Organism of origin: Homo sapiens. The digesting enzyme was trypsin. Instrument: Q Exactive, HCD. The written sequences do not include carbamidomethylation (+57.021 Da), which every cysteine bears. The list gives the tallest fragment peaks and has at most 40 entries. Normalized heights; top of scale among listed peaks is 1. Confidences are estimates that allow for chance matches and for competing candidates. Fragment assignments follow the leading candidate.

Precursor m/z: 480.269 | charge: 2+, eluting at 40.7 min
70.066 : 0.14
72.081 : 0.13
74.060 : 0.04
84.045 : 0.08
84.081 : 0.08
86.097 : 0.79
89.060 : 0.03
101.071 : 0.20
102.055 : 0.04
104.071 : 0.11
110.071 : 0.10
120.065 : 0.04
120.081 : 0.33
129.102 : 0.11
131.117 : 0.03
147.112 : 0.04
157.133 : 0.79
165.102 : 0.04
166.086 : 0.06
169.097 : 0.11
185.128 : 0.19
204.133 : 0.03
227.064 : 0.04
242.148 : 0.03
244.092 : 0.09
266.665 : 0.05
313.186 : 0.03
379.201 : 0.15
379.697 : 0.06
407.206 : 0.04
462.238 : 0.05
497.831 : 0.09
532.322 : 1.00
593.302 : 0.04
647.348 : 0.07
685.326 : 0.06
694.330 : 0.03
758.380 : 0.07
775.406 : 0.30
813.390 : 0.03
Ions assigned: 166.086 [y1], 532.322 [y4], 266.665 [y4²⁺], 647.348 [y5], 775.406 [y6], 185.128 [b2], 313.186 [b3], 758.380 [y6-NH3], 379.201 [y6-H2O²⁺], 379.697 [y6-NH3²⁺], 157.133 [a2], 242.148 [internal IQ], 244.092 [internal QD], 70.066 [imm P], 84.045 [imm Q-NH3], 86.097 [imm L/I], 101.071 [imm Q], 120.081 [imm F]
Best candidate: AIQDPRLF (confidence 95%)
Modifications: none; Elemental formula: C44H70N12O12; Backbone bonds with an ion: 4 of 7; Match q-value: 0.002; Protein match: Polymeric immunoglobulin receptor (PIGR, P01833); Observed mass: 958.523 Da; Peptide ends: one end was not made by the enzyme